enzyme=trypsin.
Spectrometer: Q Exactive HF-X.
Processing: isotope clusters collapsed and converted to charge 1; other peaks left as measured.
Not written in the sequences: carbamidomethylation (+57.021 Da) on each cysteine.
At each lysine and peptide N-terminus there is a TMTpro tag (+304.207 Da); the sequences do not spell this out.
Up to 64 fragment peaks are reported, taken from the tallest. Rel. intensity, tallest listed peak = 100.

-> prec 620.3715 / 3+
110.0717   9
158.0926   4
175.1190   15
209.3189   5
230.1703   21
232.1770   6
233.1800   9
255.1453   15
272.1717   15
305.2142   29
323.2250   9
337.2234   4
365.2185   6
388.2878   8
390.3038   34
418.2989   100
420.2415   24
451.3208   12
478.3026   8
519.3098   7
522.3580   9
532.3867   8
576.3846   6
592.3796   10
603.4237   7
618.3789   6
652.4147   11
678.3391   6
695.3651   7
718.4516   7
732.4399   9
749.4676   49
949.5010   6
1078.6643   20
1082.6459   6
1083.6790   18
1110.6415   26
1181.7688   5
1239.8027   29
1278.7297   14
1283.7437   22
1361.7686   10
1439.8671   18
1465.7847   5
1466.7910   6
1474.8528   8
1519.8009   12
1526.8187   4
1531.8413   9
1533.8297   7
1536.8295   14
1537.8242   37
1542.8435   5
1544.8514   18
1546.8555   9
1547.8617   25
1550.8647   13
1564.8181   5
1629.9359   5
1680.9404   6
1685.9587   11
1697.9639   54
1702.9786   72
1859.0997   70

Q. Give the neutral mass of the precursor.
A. M = (m/z − 1.00728) × 3 = 1858.093 Da.

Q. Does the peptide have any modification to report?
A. No, there is none to report.

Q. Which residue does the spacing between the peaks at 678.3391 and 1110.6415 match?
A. Difference 432.3024, in line with lysine (K) with a TMTpro tag (residue mass 432.3021).

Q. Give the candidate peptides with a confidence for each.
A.
* DSGNKPPGLLPR, 0.99

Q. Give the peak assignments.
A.
parent	1859.0997
y7	749.4676
whole tag	305.2142
b5	1110.6415
b1	420.2415
y11	1439.8671
y2-NH3	255.1453
y1	175.1190
y2	272.1717
y6	652.4147
b8	1361.7686
y7-NH3	732.4399
b9	1474.8528
int(PPGLL)	478.3026
int(PPGL)	365.2185
a5	1082.6459
b4	678.3391
y8	1181.7688
y1-NH3	158.0926

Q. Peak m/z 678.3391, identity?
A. Ion b4 is the peak at m/z 678.3391: the first 4 residues (DSGN), charge 1+.